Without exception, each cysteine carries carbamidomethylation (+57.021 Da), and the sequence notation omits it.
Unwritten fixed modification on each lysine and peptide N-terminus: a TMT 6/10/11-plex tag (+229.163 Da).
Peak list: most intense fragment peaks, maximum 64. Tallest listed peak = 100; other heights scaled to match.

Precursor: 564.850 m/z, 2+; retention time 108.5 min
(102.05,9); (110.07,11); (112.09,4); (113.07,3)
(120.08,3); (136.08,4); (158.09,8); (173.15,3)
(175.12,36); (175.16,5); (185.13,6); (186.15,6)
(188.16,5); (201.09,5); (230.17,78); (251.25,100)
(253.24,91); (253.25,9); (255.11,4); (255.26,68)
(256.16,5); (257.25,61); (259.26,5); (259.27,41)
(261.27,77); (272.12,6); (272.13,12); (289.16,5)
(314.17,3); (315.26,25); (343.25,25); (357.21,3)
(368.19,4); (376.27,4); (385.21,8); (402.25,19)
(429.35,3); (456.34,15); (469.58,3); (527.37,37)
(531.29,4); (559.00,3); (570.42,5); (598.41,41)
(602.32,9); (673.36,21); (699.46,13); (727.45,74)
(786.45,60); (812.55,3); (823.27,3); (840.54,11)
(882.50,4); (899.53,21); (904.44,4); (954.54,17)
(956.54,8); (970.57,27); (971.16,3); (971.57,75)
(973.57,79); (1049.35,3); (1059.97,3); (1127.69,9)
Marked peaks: 175.12: y(1) +R, 289.16: y(2) +N, 402.25: y(3) +L, 531.29: y(4) +E, 602.32: y(5) +A, 673.36: y(6) +A, 786.45: y(7) +L, 343.25: b(1) +I, 456.34: b(2) +L, 527.37: b(3) +A, 598.41: b(4) +A, 727.45: b(5) +E, 840.54: b(6) +L, 158.09: y(1)-NH3, 272.13: y(2)-NH3, 315.26: a(1), 570.42: a(4), 699.46: a(5), 812.55: a(6), 256.16: int(LAA), 272.12: int(AAE), 314.17: int(AEL), 385.21: int(LAAE), 102.05: immonium E, 112.09: immonium R-NH3, 230.17: cleaved tag
Hits:
- ILAAELNR: 99%
Modified residues: only the fixed ones | Elemental formula: C47[13C]4H90N13[15N]O14 | Share of listed intensity explained: 41% | From protein: Rootletin (MGAL_10B030738, A0A8B6DTX0) | Measured neutral mass: 1127.685 Da | Order taken from the database: none

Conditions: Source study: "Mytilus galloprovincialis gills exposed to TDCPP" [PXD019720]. The analysed material came from Mytilus galloprovincialis. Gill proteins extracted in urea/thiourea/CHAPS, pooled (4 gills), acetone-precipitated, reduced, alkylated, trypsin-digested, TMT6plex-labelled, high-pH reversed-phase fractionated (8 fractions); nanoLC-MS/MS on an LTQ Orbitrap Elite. Sample details: run type: fraction series; material: gills; mixed conditions: control, solvent control (acetone) and TDCPP 10 µg/L at 7 and 28 days; extract: high pH reversed-phase peptide fraction; fraction: fraction 5. Digestion of the proteins employed trypsin. Source instrument: LTQ Orbitrap Elite.